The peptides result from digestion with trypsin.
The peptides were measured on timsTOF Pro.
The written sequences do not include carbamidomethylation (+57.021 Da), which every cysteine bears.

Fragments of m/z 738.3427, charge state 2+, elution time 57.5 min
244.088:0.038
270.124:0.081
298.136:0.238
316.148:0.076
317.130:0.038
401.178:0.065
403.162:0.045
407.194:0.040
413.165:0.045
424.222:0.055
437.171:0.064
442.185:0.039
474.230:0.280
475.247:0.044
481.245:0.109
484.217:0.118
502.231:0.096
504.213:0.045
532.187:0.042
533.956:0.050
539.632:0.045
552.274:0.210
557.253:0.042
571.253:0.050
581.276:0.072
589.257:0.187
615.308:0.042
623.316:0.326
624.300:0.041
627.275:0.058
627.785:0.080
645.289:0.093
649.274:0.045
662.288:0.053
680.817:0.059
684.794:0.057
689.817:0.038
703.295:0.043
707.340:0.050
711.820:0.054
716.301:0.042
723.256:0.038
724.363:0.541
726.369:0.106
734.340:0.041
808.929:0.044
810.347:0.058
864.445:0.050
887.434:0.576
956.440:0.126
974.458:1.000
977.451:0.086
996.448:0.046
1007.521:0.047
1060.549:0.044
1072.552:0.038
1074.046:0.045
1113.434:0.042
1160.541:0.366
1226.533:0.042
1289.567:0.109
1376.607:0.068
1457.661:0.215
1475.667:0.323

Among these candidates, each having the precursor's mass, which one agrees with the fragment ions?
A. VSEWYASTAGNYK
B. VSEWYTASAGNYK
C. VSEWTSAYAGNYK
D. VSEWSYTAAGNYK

Answer: D (VSEWSYTAAGNYK). Matched b and y ions per candidate: 10 for A, 10 for B, 10 for C and 14 for D.

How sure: secure
Labelled peaks: 298.136 (b3-H2O); 316.148 (b3); 403.162 (int. SEW); 407.194 (y3-NH3); 424.222 (y3); 481.245 (y4); 484.217 (b4-H2O); 502.231 (b4); 552.274 (y5); 571.253 (b5-H2O); 589.257 (b5); 623.316 (y6); 645.289 (y11^2); 707.340 (y7-NH3); 724.363 (y7); 887.434 (y8); 956.440 (y9-H2O); 974.458 (y9); 977.451 (b9-H2O); 1160.541 (y10); 1289.567 (y11); 1376.607 (y12)